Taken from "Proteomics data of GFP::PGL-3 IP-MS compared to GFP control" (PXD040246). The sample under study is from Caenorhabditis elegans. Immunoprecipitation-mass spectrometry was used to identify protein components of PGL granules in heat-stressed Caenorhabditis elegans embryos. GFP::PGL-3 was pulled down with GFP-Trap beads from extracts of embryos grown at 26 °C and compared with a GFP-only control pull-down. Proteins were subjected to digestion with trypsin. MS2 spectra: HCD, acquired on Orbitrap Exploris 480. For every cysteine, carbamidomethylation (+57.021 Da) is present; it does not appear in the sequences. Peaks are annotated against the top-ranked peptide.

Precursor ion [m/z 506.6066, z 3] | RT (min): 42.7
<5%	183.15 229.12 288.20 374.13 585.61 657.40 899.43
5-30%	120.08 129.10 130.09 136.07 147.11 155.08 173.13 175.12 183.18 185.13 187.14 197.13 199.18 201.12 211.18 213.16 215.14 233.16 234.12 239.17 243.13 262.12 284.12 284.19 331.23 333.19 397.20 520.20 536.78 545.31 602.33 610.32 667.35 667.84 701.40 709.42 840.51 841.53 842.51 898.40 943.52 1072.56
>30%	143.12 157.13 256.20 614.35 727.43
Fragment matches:
m/z 157.13: a2
m/z 602.33: y6
m/z 120.08: imm(F)
m/z 701.40: y7
m/z 175.12: y1
m/z 185.13: b2
m/z 667.35: y12^2
m/z 943.52: y9
m/z 545.31: y5
m/z 536.78: y10^2
m/z 520.20: int(NFEE)
m/z 1072.56: y10
m/z 610.32: y11^2
m/z 899.43: b8-NH3
Proposed sequence: AINFEEIVGGANKR
Reliability: confident, 99%
Elemental formula: C66H108N20O21
Calculated monoisotopic mass: 1516.7998 Da
Bonds covered: 8 of 13
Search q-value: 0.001
Protein match: Signal recognition particle 54 kDa protein (CELE_F21D5.7, G5EE80)
Order not shown by the fragments: A1-I2, E6-I7, G10-K13